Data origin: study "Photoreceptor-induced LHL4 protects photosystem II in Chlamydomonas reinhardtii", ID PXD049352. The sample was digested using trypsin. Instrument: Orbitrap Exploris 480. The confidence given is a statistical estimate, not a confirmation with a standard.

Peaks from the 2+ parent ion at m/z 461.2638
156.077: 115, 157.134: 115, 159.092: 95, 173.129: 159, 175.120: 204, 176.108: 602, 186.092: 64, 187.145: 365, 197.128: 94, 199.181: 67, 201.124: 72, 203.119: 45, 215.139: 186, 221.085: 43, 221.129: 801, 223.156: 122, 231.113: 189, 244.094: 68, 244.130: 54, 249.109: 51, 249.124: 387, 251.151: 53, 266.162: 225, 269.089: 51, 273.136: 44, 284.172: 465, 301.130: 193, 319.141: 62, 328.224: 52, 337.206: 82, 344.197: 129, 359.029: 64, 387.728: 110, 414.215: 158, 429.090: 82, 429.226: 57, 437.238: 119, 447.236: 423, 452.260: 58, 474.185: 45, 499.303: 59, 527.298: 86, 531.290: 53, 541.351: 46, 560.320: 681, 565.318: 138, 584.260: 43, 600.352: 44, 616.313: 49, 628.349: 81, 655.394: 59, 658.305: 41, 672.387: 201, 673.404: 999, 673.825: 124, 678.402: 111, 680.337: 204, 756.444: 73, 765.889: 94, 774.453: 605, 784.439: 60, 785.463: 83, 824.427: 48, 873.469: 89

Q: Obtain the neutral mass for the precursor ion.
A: 920.513 Da. Working: subtract the proton mass 1.00728 from the m/z, then multiply by 2.

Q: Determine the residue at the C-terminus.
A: Lysine (K)

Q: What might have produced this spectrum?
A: FTILYHK (prob. 99%)

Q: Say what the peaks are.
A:
187.145,internal TI-CO
197.128,internal TI-H2O
215.139,internal TI
221.129,a2
231.113,b2-H2O
249.124,b2
266.162,y2-H2O
273.136,internal YH-CO
284.172,y2
301.130,internal YH
328.224,internal TIL
337.206,y5++
344.197,b3-H2O
387.728,y6++
414.215,internal LYH
429.226,y3-H2O
447.236,y3
452.260,p-H2O++
527.298,internal ILYH
560.320,y4
673.404,y5
756.444,y6-H2O
774.453,y6

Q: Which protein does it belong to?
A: Transmembrane 9 superfamily member (CHLRE_10g439850v5, A8IIL1), residues 179 to 185.

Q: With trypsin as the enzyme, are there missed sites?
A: No.

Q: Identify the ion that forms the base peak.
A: At m/z 673.404: y5, corresponding to the last 5 residues (ILYHK), charge 1+.